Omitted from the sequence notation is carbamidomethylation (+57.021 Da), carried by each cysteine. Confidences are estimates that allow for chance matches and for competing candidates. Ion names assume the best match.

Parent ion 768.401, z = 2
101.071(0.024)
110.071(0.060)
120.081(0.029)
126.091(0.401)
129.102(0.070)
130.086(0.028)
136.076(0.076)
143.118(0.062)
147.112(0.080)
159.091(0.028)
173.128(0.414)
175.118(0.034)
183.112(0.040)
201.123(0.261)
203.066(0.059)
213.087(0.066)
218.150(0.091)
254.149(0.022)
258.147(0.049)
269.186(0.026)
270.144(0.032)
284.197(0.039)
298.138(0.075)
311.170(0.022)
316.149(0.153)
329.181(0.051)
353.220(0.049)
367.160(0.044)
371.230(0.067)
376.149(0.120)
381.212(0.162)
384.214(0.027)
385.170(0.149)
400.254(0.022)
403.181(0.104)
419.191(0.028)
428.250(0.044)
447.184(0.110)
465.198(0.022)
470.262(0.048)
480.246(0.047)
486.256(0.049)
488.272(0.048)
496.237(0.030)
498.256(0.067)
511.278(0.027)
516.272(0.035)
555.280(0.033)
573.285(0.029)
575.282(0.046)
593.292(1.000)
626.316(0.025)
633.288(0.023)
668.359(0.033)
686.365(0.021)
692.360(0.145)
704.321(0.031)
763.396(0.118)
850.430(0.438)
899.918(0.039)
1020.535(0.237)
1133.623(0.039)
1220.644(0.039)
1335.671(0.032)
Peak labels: 147.112 = y(1) +K, 218.150 = y(2) +A, 381.212 = y(3) +Y, 496.237 = y(4) +D, 593.292 = y(5) +P, 692.360 = y(6) +V, 763.396 = y(7) +A, 850.430 = y(8) +S, 1020.535 = y(9) +K[+42.0106], 1133.623 = y(10) +L, 1220.644 = y(11) +S, 1335.671 = y(12) +D, 201.123 = b(2) +SL, 316.149 = b(3) +D, 403.181 = b(4) +S, 686.365 = b(6) +LK[+42.0106], 129.102 = y(1)-18, 130.086 = y(1)-17, 575.282 = y(5)-18, 183.112 = b(2)-18, 298.138 = b(3)-18, 385.170 = b(4)-18, 498.256 = b(5)-18, 668.359 = b(6)-18, 173.128 = a(2), 203.066 = internal DS, 213.087 = internal PD, 258.147 = internal K[+42.0106]S, 284.197 = internal LK[+42.0106], 311.170 = internal K[+42.0106]SA-18, 329.181 = internal K[+42.0106]SA, 353.220 = internal SLK[+42.0106]-18, 371.230 = internal SLK[+42.0106], 376.149 = internal PDY, 428.250 = internal K[+42.0106]SAV, 447.184 = internal PDYA, 486.256 = internal DSLK[+42.0106], 126.091 = K(ac)-17 immonium, 136.076 = Y immonium, 143.118 = K(ac) immonium
Candidate sequences:
* SLDSLK[+42.0106]SAVPDYAK (99%)
Modifications: acetylation on K6 | Chemical formula: C68H110N16O24 | Monoisotopic mass: 1534.7879 Da | Protein's organism: Streptomyces coelicolor | Precursor neutral mass: 1534.787 Da

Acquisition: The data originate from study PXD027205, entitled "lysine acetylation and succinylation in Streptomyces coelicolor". The origin of the sample is Streptomyces coelicolor. The study maps lysine acetylation and succinylation in Streptomyces coelicolor and tests how deleting the sirtuin-type deacylases CobB1 and CobB2 changes them. Wild type was profiled for the acetylome, and wild type, ∆SccobB1 and ∆SccobB2 were quantified in three biological replicates after antibody enrichment of acetylated or succinylated peptides. Mycelium from TSB with 50 mM glucose was lysed in urea buffer with deacetylase inhibitors, TCA-precipitated and trypsin-digested. Acetyl- or succinyl-lysine peptides were enriched with antibody beads and run by nanoLC-MS/MS, data-dependent top 20, on a Q Exactive Orbitrap. Experimental condition: strain: M145; material: mycelium cells; medium: TSB with 50 mM glucose; time: log phase, 2 days. Proteolysis: trypsin. Precursors were fragmented using HCD; instrument: Q Exactive HF-X.